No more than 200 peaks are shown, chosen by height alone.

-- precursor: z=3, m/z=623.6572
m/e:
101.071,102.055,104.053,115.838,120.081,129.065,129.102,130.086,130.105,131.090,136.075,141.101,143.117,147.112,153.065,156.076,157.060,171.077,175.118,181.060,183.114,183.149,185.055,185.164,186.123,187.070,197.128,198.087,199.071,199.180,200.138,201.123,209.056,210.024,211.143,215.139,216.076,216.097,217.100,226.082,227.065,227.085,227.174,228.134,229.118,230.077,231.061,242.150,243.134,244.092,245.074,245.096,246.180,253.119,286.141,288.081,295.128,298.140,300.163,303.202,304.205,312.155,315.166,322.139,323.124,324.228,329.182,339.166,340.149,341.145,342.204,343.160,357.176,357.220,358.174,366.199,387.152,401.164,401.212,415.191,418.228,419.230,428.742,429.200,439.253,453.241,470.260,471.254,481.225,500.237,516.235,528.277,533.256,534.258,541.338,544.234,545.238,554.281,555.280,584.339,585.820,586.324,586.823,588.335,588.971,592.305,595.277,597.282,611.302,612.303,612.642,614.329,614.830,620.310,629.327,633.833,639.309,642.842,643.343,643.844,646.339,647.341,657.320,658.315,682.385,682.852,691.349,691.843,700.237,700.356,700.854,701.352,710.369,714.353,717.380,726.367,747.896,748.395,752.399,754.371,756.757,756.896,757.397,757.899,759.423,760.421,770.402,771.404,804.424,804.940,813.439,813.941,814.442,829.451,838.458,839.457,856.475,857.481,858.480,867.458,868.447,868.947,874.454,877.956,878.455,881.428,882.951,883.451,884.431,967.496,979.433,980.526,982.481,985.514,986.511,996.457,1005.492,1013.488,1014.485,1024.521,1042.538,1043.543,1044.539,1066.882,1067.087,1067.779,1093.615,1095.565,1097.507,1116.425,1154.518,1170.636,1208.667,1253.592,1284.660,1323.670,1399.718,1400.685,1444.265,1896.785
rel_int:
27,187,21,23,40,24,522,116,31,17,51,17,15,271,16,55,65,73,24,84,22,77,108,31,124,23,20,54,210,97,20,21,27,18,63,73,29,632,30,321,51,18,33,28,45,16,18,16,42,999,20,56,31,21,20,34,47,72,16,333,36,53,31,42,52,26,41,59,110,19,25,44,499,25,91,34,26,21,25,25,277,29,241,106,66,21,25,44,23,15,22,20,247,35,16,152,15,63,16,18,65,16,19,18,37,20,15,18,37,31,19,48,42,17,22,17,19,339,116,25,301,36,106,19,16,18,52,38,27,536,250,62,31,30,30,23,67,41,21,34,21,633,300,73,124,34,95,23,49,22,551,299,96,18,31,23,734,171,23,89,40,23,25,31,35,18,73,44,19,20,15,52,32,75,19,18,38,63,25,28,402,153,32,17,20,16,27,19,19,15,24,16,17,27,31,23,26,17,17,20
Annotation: 147.112 = y1; 246.180 = y2; 303.202 = y3; 418.228 = y4; 533.256 = y5; 646.339 = y6; 759.423 = y7; 856.475 = y8; 428.742 = y8^2+; 985.514 = y9; 1042.538 = y10; 1170.636 = y11; 585.820 = y11^2+; 614.329 = y12^2+; 642.842 = y13^2+; 700.356 = y14^2+; 756.896 = y15^2+; 813.439 = y16^2+; 877.956 = y17^2+; 244.092 = b2; 357.176 = b3; 470.260 = b4; 1013.488 = b10; 726.367 = b14^2+; 129.102 = y1-H2O; 130.086 = y1-NH3; 838.458 = y8-H2O; 1024.521 = y10-H2O; 633.833 = y13-H2O^2+; 691.349 = y14-H2O^2+; 747.896 = y15-H2O^2+; 226.082 = b2-H2O; 227.065 = b2-NH3; 339.166 = b3-H2O; 340.149 = b3-NH3; 996.457 = b10-NH3; 216.097 = a2; 329.182 = a3; 183.149 = int PL-CO; 186.123 = int GK; 187.070 = int GE; 199.180 = int LL-CO; 201.123 = int LD-CO; 211.143 = int PL; 215.139 = int EL-CO; 227.174 = int LL; 229.118 = int LD; 230.077 = int DGG; 231.061 = int DD; 243.134 = int EL; 286.141 = int LDG; 288.081 = int DDG; 300.163 = int GGKG; 315.166 = int KGE; 324.228 = int PLI; 342.204 = int LLD; 343.160 = int LDGG; 387.152 = int DDGV; 401.164 = int IDDG; 439.253 = int PLID; 554.281 = int PLIDD; 611.302 = int PLIDDG; 102.055 = imm(E); 130.105 = y1-H2O iso1; 131.090 = y1-NH3 iso1; 217.100 = a2 iso1; 227.085 = b2-H2O iso1; 245.096 = b2 iso1; 304.205 = y3 iso1; 419.230 = y4 iso1; 534.258 = y5 iso1; 555.280 = int PLIDD iso1; 586.324 = y11^2+ iso1; 586.823 = y11^2+ iso2; 614.830 = y12^2+ iso1; 643.343 = y13^2+ iso1; 643.844 = y13^2+ iso2; 647.341 = y6 iso1; 700.854 = y14^2+ iso1; 701.352 = y14^2+ iso2; 748.395 = y15-H2O^2+ iso1; 757.397 = y15^2+ iso1; 757.899 = y15^2+ iso2; 760.421 = y7 iso1; 813.941 = y16^2+ iso1; 814.442 = y16^2+ iso2; 839.457 = y8-H2O iso1; 857.481 = y8 iso1; 858.480 = y8 iso2; 878.455 = y17^2+ iso1; 986.511 = y9 iso1; 1014.485 = b10 iso1; 1043.543 = y10 iso1; 1044.539 = y10 iso2
Interpretation: NELLDGGKGEPLIDDGVK (prob. 99%)
Modified residues: none; Calculated mass: 1867.9527 Da; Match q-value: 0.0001; Species: Marchantia polymorpha; Neutral mass: 1867.950 Da; Residues the ladder does not order: none

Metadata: The sample was obtained from Marchantia polymorpha. Sample details: run type: fraction series; material: thallus with rhizoids; pooled conditions: Tak-1, Tak-2, Mpfer-1, Mpmri-1; extract: strong cation exchange fractionation; fraction: SCX fraction 6. The proteins were cleaved with trypsin. Instrument used: Q Exactive Plus. Fragmentation used: HCD.